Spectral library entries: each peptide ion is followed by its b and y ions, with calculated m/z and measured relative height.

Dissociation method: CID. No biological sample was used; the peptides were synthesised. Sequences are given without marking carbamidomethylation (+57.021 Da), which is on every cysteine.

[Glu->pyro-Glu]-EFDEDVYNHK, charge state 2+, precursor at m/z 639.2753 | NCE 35
259.1077;13 <b2>,
284.1717;11 <y2>,
330.6768;4 <y5 2+>,
374.1347;28 <b3>,
388.1903;5 <y6 2+>,
398.2146;29 <y3>,
452.7116;29 <y7 2+>,
503.1772;15 <b4>,
510.2251;23 <y8 2+>,
561.2780;100 <y4>,
583.7593;2 <y9 2+>,
618.2042;65 <b5>,
660.3464;55 <y5>,
717.2726;23 <b6>,
775.3734;60 <y6>,
880.3359;4 <b7>,
904.4159;8 <y7>,
1019.4429;4 <y8>,
1131.4377;12 <b9>

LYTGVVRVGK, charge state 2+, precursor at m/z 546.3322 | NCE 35
204.1343;4 <y2>,
277.1547;24 <b2>,
303.2027;6 <y3>,
329.2239;2 <y6 2+>,
357.7347;4 <y7 2+>,
378.2024;13 <b3>,
408.2585;93 <y8 2+>,
435.2238;3 <b4>,
444.7687;6 <b8 2+>,
459.3038;23 <y4>,
473.2794;5 <b9 2+>,
489.7902;45 <y9 2+>,
534.2922;10 <b5>,
558.3722;40 <y5>,
633.3607;4 <b6>,
657.4406;12 <y6>,
714.4621;45 <y7>,
789.4617;9 <b7>,
815.5098;100 <y8>,
888.5302;8 <b8>,
945.5516;8 <b9>,
978.5731;4 <y9>

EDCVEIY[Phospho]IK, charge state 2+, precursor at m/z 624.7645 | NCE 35
245.0768;1 <b2>,
260.1969;9 <y2>,
405.1075;5 <b3>,
422.7144;1 <y6 2+>,
503.2265;100 <y3>,
504.1759;15 <b4>,
560.2432;5 <y8 2+>,
616.3106;76 <y4>,
633.2184;2 <b5>,
745.3532;69 <y5>,
746.3026;18 <b6>,
844.4216;24 <y6>,
989.3322;4 <b7>,
1004.4523;6 <y7>,
1102.4163;4 <b8>